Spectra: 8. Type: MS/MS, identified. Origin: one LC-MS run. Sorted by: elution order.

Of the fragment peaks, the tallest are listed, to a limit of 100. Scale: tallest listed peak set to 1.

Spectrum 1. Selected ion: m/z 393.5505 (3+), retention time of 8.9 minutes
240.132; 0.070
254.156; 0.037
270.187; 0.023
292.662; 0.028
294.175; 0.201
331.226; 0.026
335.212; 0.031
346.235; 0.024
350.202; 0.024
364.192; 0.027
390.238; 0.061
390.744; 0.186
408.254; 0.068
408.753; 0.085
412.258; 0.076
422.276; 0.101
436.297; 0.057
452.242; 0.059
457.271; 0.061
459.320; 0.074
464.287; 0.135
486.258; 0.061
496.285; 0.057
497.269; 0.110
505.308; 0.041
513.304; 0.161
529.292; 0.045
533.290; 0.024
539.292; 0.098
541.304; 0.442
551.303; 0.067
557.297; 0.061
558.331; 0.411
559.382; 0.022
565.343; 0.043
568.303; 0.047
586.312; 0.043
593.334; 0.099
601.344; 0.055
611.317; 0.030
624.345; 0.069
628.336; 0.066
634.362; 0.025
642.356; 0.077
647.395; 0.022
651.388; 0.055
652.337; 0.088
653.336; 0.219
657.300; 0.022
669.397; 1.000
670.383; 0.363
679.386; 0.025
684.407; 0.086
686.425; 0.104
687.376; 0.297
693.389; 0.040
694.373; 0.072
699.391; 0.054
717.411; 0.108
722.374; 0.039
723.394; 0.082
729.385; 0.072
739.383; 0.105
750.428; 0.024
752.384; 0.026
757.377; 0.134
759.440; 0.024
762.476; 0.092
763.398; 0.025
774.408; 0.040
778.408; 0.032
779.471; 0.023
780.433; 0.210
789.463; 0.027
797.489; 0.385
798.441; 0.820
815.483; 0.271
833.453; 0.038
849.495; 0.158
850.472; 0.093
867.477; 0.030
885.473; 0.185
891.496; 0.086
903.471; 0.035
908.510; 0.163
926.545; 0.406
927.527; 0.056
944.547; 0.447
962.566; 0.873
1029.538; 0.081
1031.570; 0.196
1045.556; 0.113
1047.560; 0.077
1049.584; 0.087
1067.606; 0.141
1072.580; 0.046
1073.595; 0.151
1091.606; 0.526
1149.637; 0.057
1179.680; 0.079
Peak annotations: 294.175 (y2) | 422.276 (y3) | 551.303 (y4) | 693.389 (y6) | 849.495 (y7) | 962.566 (y8) | 1091.606 (y9) | 486.258 (b4) | 557.297 (b5) | 628.336 (b6) | 757.377 (b7) | 885.473 (b8) | 533.290 (y4-H2O) | 944.547 (y8-H2O) | 1073.595 (y9-H2O) | 539.292 (b5-H2O) | 611.317 (b6-NH3) | 739.383 (b7-H2O) | 867.477 (b8-H2O) | 729.385 (a7) | 412.258 (IRAA internal) | 457.271 (AEKK internal)
Rank 1: SEIRAAEKKF
Match probability: 0.99
PTMs: none
Looks chimeric with: RPPLEEKKAL (3+, m/z 394.23): 254.156 (b2) | 331.226 (y3) | 459.320 (y4) | 464.287 (b4) | 593.334 (b5) | 717.411 (y6) | 722.374 (b6) | 850.472 (b7)

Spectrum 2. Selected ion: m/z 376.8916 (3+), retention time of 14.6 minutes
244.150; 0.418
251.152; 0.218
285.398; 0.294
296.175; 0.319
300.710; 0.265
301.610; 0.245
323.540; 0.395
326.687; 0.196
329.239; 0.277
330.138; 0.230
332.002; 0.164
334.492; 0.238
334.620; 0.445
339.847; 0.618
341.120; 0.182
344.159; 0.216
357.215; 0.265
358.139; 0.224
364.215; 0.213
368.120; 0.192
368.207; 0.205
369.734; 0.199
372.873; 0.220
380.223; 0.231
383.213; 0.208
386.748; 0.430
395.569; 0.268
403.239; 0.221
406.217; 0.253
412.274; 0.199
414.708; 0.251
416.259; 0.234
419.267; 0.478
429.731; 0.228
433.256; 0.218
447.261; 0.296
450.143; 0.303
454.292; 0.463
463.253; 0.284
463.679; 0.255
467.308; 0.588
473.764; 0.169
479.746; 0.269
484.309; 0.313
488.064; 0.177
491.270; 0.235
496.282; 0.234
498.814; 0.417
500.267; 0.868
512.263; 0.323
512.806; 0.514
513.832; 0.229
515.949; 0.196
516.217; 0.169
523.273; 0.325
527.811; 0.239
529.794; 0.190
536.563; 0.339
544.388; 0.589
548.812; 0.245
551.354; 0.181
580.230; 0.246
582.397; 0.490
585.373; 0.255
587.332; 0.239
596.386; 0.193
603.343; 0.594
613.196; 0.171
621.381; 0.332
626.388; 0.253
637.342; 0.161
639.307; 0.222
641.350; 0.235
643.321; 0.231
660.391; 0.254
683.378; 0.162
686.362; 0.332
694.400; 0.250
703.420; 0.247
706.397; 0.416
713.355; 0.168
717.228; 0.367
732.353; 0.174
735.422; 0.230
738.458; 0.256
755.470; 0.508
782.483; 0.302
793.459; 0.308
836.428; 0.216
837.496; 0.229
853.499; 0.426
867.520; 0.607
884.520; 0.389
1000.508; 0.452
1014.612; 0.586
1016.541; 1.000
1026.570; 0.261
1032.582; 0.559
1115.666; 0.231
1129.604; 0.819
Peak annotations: 544.388 (y4) | 329.239 (y5^2+) | 386.748 (y6^2+) | 1014.612 (y8) | 713.355 (b6) | 755.470 (y6-NH3) | 498.814 (y8-H2O^2+)
Rank 1: NELDIKKRL
Match probability: 0.85
PTMs: none

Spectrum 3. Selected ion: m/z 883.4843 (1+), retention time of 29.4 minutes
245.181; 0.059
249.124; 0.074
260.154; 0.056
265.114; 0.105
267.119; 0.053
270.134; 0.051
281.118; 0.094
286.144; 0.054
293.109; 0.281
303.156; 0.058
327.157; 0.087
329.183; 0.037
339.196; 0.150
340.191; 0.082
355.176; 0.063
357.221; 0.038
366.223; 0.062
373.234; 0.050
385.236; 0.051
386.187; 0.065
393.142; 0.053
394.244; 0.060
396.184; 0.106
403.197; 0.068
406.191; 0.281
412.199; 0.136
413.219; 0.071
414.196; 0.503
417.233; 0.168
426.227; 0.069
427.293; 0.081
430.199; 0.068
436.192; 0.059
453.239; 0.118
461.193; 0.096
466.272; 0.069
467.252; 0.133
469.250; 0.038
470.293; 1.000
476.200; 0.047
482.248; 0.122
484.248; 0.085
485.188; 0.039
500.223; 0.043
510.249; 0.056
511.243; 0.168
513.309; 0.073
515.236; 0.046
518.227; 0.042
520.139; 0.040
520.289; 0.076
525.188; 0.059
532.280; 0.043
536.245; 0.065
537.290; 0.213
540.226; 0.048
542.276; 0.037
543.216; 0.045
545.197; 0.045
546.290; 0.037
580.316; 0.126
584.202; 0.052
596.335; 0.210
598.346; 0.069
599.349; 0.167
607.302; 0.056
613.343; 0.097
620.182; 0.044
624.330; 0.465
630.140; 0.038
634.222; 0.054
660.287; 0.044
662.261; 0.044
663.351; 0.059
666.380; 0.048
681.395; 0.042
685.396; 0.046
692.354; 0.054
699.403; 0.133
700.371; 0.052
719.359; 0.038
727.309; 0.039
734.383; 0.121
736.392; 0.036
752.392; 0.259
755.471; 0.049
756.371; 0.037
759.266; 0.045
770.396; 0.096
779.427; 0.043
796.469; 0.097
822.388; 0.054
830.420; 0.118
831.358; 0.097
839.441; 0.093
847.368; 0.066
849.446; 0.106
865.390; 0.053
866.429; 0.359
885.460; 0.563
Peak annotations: 260.154 (y2) | 373.234 (y3) | 470.293 (y4) | 598.346 (y5) | 699.403 (y6) | 796.469 (y7) | 286.144 (b3) | 414.196 (b4) | 511.243 (b5) | 624.330 (b6) | 752.392 (b7) | 681.395 (y6-H2O) | 779.427 (y7-NH3) | 396.184 (b4-H2O) | 607.302 (b6-NH3) | 734.383 (b7-H2O) | 596.335 (a6) | 866.429 (precursor-NH3) | 339.196 (QPI internal) | 467.252 (QPIQ internal)
Rank 1: SPTQPIQL
Match probability: 0.99
PTMs: none

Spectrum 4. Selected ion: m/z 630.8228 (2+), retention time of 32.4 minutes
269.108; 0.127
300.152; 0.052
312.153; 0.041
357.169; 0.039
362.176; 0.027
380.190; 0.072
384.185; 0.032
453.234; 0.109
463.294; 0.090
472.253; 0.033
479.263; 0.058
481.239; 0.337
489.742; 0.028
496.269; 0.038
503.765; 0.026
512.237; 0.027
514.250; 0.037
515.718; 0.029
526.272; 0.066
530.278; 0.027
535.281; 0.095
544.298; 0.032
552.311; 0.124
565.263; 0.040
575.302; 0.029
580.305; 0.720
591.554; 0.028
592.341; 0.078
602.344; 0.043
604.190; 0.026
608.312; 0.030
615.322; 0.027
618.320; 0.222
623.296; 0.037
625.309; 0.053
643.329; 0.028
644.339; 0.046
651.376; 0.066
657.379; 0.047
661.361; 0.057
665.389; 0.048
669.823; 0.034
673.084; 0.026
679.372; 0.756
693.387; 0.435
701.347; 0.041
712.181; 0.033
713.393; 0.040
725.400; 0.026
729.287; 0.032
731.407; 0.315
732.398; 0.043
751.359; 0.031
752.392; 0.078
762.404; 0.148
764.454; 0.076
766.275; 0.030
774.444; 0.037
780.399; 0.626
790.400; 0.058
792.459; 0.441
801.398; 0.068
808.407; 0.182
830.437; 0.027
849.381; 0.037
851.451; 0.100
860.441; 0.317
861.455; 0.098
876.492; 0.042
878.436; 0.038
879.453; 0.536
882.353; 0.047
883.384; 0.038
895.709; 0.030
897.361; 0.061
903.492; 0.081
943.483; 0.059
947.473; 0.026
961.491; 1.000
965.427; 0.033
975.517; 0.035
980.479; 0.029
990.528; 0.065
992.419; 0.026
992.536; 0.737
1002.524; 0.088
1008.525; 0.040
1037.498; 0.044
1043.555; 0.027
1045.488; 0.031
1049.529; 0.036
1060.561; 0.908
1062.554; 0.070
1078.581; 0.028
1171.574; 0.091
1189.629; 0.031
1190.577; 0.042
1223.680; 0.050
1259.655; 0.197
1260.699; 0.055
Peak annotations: 269.108 (y2) | 618.320 (y5) | 731.407 (y6) | 860.441 (y7) | 961.491 (y8) | 481.239 (y8^2+) | 1060.561 (y9) | 1189.629 (y10) | 300.152 (b3) | 643.329 (b6) | 780.399 (b7) | 879.453 (b8) | 992.536 (b9) | 713.393 (y6-H2O) | 943.483 (y8-H2O) | 472.253 (y8-H2O^2+) | 1171.574 (y10-H2O) | 512.237 (b5-H2O) | 625.309 (b6-H2O) | 861.455 (b8-H2O) | 615.322 (a6) | 752.392 (a7) | 851.451 (a8) | 362.176 (ELH-H2O internal) | 380.190 (ELH internal) | 463.294 (LHVI internal) | 479.263 (ELHV internal) | 732.398 (y6 isotope)
Rank 1: AEVTELHVISY
Match probability: 0.99
PTMs: none

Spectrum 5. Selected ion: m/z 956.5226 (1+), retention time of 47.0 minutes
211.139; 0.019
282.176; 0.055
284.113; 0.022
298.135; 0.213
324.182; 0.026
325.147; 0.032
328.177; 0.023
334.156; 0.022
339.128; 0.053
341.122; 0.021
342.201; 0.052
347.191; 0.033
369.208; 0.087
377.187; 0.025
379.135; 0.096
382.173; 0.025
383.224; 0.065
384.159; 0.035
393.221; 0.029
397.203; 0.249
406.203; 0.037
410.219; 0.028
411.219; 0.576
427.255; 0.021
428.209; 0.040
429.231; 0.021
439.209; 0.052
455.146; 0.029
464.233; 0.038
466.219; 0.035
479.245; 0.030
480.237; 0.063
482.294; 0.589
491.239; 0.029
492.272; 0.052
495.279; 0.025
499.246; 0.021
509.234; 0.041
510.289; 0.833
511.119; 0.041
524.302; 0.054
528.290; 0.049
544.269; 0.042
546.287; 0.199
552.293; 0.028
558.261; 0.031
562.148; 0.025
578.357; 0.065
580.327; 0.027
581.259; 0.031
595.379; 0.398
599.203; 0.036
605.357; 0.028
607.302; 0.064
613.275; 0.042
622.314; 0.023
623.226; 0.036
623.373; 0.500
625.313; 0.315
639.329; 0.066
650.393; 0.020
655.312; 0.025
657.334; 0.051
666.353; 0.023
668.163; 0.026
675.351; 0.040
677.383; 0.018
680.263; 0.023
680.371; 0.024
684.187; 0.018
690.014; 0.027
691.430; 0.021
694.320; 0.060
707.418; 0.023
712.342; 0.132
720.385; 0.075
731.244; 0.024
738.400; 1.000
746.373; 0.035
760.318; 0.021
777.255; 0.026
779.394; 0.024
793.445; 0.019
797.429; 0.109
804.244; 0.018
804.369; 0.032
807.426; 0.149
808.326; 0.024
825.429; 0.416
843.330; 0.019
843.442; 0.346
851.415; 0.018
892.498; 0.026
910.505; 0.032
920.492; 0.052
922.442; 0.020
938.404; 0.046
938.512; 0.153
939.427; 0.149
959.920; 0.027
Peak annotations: 334.156 (y3) | 675.351 (y6) | 746.373 (y7) | 843.442 (y8) | 211.139 (b2) | 282.176 (b3) | 411.219 (b4) | 510.289 (b5) | 623.373 (b6) | 738.400 (b7) | 825.429 (b8) | 429.231 (y4-H2O) | 528.290 (y5-H2O) | 657.334 (y6-H2O) | 492.272 (b5-H2O) | 605.357 (b6-H2O) | 720.385 (b7-H2O) | 807.426 (b8-H2O) | 383.224 (a4) | 482.294 (a5) | 595.379 (a6) | 797.429 (a8) | 938.512 (precursor-H2O) | 298.135 (PAE internal) | 342.201 (EVL internal) | 397.203 (PAEV internal) | 625.313 (PAEVLD internal)
Rank 1: LPAEVLDSL
Match probability: 0.99
PTMs: none

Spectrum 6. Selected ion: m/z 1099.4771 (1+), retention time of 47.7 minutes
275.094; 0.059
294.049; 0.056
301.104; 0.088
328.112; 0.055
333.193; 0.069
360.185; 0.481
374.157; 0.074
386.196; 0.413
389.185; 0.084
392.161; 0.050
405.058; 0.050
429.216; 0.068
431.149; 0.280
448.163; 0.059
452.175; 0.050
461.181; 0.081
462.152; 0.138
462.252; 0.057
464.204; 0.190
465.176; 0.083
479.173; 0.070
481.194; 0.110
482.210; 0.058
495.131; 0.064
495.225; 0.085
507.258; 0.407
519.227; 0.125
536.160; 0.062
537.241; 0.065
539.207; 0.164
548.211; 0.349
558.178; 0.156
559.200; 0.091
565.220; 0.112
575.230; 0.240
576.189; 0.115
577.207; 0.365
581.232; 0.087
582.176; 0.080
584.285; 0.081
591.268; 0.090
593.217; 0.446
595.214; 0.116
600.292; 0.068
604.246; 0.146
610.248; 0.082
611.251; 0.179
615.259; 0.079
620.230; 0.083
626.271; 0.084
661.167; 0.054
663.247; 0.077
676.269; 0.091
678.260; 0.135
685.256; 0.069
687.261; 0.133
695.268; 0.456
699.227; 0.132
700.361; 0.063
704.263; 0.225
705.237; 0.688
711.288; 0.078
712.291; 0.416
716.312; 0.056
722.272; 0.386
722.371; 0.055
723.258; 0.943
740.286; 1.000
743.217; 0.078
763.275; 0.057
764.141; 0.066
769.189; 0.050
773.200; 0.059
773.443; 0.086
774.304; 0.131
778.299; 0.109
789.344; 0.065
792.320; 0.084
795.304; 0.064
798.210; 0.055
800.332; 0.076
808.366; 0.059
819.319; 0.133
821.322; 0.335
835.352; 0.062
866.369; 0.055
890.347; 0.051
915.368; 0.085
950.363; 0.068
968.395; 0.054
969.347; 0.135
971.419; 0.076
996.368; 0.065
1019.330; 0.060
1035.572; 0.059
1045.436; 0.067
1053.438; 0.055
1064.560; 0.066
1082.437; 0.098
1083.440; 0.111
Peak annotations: 360.185 (y3) | 507.258 (y4) | 479.173 (b4) | 593.217 (b5) | 740.286 (b6) | 968.395 (b8) | 789.344 (y7-H2O) | 576.189 (b5-NH3) | 722.272 (b6-H2O) | 723.258 (b6-NH3) | 819.319 (b7-H2O) | 950.363 (b8-H2O) | 565.220 (a5) | 712.291 (a6) | 1082.437 (precursor-NH3) | 1083.440 (precursor-NH3 isotope)
Rank 1: EYGENFPML
Match probability: 0.99
PTMs: none

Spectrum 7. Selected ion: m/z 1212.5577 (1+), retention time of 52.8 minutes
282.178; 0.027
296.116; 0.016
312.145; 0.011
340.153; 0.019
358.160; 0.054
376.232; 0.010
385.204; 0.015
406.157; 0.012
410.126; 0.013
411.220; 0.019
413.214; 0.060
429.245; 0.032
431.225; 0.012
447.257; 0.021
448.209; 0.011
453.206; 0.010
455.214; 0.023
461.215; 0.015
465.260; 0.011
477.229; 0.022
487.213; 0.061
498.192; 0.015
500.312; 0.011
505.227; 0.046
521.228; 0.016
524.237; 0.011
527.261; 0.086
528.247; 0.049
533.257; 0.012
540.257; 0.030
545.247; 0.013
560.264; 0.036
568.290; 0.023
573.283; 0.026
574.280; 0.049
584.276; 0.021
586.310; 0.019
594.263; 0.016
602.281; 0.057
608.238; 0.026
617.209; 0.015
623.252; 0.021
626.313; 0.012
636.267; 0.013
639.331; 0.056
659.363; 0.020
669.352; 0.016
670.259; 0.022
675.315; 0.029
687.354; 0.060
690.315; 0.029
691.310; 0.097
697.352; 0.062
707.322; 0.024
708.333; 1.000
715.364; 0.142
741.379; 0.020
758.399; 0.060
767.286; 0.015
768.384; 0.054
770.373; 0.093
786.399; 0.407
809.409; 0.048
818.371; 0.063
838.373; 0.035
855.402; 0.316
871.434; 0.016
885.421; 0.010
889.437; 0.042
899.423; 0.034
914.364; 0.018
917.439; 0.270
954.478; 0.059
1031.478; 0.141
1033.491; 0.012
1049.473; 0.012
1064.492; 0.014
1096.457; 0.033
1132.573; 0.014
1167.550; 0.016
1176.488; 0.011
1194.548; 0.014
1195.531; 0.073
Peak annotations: 498.192 (y4) | 708.333 (y6) | 855.402 (y7) | 954.478 (y8) | 358.160 (b3) | 505.227 (b4) | 602.281 (b5) | 715.364 (b6) | 786.399 (b7) | 917.439 (b8) | 1031.478 (b9) | 594.263 (y5-NH3) | 691.310 (y6-NH3) | 838.373 (y7-NH3) | 584.276 (b5-H2O) | 697.352 (b6-H2O) | 768.384 (b7-H2O) | 899.423 (b8-H2O) | 477.229 (a4) | 574.280 (a5) | 758.399 (a7) | 889.437 (a8) | 1194.548 (precursor-H2O) | 1195.531 (precursor-NH3) | 282.178 (PLA internal) | 413.214 (PLAM internal) | 429.245 (FPLA internal) | 527.261 (PLAMN internal)
Rank 1: EEVFPLAMNY
Match probability: 0.99
PTMs: none

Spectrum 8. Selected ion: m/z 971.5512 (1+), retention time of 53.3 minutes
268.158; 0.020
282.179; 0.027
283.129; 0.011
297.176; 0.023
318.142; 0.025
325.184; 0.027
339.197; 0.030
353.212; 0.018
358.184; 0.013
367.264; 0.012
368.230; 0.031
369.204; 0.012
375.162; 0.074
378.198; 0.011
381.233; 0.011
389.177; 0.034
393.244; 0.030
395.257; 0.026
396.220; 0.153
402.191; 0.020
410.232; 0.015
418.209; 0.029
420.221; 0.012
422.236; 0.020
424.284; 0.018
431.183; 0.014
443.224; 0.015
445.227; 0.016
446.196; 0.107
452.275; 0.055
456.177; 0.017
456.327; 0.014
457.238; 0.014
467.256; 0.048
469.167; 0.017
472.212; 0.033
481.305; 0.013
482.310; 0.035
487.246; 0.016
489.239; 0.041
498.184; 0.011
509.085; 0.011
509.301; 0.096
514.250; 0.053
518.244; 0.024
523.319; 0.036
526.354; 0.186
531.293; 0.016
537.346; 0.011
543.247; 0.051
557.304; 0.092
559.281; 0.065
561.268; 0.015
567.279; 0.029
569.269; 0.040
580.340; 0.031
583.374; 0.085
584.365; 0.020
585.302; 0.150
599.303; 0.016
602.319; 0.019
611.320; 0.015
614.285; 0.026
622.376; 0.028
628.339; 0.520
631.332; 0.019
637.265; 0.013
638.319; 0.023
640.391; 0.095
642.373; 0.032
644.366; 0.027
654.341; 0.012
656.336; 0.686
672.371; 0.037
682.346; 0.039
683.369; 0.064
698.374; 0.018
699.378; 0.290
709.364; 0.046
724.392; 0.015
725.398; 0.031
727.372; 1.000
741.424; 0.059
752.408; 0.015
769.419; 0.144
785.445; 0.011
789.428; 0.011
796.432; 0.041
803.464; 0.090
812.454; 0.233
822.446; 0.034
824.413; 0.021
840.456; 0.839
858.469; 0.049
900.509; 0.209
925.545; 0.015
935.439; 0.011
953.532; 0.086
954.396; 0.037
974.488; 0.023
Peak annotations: 526.354 (y5) | 583.374 (y6) | 640.391 (y7) | 803.464 (y8) | 900.509 (y9) | 389.177 (b4) | 446.196 (b5) | 543.247 (b6) | 656.336 (b7) | 727.372 (b8) | 840.456 (b9) | 638.319 (b7-H2O) | 709.364 (b8-H2O) | 822.446 (b9-H2O) | 418.209 (a5) | 628.339 (a7) | 699.378 (a8) | 812.454 (a9) | 953.532 (precursor-H2O) | 268.158 (GPI internal) | 282.179 (PIA internal) | 318.142 (PYG internal) | 325.184 (GGPI internal) | 339.197 (GPIA internal) | 375.162 (PYGG internal) | 395.257 (PIAL internal) | 472.212 (PYGGP internal) | 585.302 (PYGGPI internal)
Rank 1: APYGGPIALL
Match probability: 0.99
PTMs: none

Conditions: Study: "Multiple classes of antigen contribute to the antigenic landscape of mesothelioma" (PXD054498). The origin of the sample is Homo sapiens. Recorded for this sample: material: pleural effusion cells; clinical group: epithelioid malignant pleural mesothelioma; extract: HLA class I peptides (W6/32 immunoprecipitation). The peptides were not produced by a protease digestion step. Acquisition was done on Bruker Daltonics timsTOF series.